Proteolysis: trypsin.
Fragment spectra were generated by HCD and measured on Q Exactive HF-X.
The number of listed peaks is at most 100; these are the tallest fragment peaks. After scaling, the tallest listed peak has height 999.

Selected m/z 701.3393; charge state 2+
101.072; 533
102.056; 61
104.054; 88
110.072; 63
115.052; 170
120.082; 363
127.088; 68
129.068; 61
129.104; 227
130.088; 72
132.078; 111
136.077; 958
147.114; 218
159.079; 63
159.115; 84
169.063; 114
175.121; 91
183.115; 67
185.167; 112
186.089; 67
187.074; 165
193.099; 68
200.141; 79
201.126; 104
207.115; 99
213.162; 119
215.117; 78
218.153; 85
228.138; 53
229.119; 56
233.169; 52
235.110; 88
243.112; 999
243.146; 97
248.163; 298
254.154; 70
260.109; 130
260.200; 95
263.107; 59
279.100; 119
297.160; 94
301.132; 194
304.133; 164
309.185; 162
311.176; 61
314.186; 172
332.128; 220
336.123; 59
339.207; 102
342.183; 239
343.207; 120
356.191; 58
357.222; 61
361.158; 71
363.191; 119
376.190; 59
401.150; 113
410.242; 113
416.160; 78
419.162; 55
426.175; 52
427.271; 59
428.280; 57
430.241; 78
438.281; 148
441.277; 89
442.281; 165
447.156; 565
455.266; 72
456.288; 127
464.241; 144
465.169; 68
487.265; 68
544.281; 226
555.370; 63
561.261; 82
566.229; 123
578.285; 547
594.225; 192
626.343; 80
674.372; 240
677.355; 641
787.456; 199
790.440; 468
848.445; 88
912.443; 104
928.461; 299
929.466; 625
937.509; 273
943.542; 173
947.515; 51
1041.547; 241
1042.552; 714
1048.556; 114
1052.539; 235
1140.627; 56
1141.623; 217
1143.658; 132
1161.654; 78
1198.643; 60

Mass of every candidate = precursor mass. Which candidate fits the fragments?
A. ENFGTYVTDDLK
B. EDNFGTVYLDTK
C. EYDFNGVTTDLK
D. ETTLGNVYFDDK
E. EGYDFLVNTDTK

E, that is, EGYDFLVNTDTK. Matched fragment ions of the b and y series: 2 for A, 3 for B, 2 for C, 1 for D and 11 for E.

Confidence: confident
Peak identities: 147.114 y1; 248.163 y2; 363.191 y3; 464.241 y4; 578.285 y5; 677.355 y6; 790.440 y7; 937.509 y8; 1052.539 y9; 187.074 b2; 465.169 b4; 129.104 y1-H2O; 130.088 y1-NH3; 561.261 y5-NH3; 169.063 b2-H2O; 332.128 b3-H2O; 447.156 b4-H2O; 594.225 b5-H2O; 102.056 a1; 159.079 a2; 336.123 internal-GYD; 376.190 internal-DFL; 120.082 imm F; 136.077 imm Y